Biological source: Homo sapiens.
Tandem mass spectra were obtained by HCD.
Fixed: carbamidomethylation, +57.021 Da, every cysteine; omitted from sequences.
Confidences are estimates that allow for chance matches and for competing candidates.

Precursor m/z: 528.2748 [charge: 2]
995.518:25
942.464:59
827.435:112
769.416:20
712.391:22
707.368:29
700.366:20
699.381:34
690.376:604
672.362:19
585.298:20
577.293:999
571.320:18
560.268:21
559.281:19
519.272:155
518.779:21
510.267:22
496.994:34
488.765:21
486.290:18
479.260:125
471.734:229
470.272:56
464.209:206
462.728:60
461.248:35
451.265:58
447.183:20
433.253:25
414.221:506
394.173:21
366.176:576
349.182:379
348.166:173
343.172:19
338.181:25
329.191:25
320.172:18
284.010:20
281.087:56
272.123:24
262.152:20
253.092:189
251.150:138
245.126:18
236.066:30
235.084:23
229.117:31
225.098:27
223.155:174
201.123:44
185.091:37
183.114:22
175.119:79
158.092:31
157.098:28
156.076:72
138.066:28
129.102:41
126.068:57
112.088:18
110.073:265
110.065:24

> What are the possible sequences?
- IDHILDSSR (99%)

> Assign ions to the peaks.
110.073 imm. H; 112.088 imm. R-NH3; 158.092 y(1)-NH3; 175.119 y(1); 201.123 a(2); 223.155 HI-CO internal; 225.098 DH-CO internal; 229.117 b(2); 245.126 y(2)-NH3; 251.150 HI internal; 253.092 DH internal; 262.152 y(2); 338.181 a(3); 348.166 b(3)-H2O; 349.182 y(3); 366.176 b(3); 414.221 y(7)²⁺; 447.183 y(4)-NH3; 451.265 a(4); 461.248 b(4)-H2O; 462.728 y(8)-H2O²⁺; 464.209 y(4); 471.734 y(8)²⁺; 479.260 b(4); 519.272 parent-H2O²⁺; 559.281 y(5)-H2O; 560.268 y(5)-NH3; 577.293 y(5); 672.362 y(6)-H2O; 690.376 y(6); 707.368 b(6); 827.435 y(7); 942.464 y(8)